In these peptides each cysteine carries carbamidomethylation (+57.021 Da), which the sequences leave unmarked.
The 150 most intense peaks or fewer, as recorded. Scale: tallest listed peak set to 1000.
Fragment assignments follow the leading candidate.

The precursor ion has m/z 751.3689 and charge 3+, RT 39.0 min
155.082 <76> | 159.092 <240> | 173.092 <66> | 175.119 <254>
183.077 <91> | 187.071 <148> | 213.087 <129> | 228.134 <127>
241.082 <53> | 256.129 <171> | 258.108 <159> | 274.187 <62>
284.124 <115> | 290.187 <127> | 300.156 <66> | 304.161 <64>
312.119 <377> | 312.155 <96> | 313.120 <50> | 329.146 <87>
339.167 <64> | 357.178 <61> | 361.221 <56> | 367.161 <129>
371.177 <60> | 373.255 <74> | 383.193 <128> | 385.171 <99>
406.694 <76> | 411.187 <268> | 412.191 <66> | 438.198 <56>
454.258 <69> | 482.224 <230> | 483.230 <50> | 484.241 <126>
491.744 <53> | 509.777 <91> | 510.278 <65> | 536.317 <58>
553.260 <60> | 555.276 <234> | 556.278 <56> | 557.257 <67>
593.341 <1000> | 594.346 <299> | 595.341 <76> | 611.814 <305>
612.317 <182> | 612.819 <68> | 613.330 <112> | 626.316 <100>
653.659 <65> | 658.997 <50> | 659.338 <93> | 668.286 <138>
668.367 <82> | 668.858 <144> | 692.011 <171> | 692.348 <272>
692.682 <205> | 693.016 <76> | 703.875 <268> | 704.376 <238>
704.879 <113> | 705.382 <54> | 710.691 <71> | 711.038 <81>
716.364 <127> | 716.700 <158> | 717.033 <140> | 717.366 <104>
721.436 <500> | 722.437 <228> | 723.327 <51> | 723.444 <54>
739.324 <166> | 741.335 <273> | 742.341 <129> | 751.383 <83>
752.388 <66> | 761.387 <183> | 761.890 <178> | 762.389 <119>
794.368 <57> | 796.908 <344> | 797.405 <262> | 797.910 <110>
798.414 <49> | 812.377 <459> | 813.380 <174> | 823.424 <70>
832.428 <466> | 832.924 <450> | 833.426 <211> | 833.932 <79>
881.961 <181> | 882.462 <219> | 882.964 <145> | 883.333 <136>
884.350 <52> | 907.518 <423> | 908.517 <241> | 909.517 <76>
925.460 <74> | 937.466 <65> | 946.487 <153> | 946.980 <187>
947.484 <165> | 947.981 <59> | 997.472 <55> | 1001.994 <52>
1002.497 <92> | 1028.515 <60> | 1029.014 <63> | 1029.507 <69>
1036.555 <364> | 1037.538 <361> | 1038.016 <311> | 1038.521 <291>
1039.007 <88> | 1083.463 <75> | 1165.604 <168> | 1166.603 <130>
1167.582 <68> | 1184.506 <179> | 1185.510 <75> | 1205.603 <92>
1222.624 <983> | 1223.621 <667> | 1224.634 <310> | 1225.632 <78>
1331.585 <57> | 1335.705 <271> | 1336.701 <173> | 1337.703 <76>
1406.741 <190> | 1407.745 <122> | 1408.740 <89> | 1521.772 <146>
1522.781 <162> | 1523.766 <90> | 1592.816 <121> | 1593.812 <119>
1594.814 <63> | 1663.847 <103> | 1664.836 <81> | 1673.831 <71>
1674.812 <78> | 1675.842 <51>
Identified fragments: -
Sequences that fit: unassigned
Precursor neutral mass: 2251.085 Da

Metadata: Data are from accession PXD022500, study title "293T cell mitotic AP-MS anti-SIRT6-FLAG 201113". The sample analysed here came from Homo sapiens. Sample details: strain: HEK293T; material: cells; treatment: paclitaxel (mitotic arrest); time: mitosis; medium: DMEM with 10% fetal bovine serum; extract: anti-FLAG immunoprecipitation, in-gel digest. Cleavage enzyme: trypsin. Instrument: Q Exactive HF; fragmentation: HCD.